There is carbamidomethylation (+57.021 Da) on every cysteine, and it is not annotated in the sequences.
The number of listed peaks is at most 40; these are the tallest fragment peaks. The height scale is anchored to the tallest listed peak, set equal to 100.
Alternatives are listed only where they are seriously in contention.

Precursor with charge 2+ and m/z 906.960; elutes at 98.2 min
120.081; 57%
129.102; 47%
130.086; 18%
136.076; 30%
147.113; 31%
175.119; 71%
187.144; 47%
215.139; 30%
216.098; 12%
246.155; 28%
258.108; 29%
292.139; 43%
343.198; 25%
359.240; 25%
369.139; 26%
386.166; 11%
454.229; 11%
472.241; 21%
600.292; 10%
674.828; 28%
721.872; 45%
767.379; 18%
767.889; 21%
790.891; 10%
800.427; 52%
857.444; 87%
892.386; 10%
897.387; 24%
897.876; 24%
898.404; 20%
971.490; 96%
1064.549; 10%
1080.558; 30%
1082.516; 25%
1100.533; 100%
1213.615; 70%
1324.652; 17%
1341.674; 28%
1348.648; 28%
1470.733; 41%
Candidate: TLQEQLENGPNTQ[+0.9840]LAR [50%] / TLQEQLENGPN[+0.9840]TQLAR [35%]
These differ only in where the modification sits.
Protein: Ribosome-binding protein 1 (RRBP1, Q9P2E9); Location: 782-797; Taxon: Homo sapiens; Measured neutral mass: 1811.905 Da
Peak identities (best match):
1100.533  y(10)
971.490  y(9)
857.444  y(8)
175.119  y(1)
1213.615  y(11)
800.427  y(7)
187.144  a(2)
1470.733  y(13)
215.139  b(2)
258.108  int. QE
246.155  y(2)
1341.674  y(12)
1082.516  y(10)-H2O
359.240  y(3)
343.198  b(3)
472.241  b(4)
1324.652  y(12)-NH3
216.098  int. NT
386.166  int. QEQ
454.229  b(4)-H2O
600.292  b(5)
790.891  y(14)-H2O 2+

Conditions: The biological material was derived from Homo sapiens. Conditions of this sample: run type: fraction series; strain: HEK293; material: cells; dose: 250 µg peptide; fraction: 03. The protease used was trypsin. MS2 fragmentation method: HCD.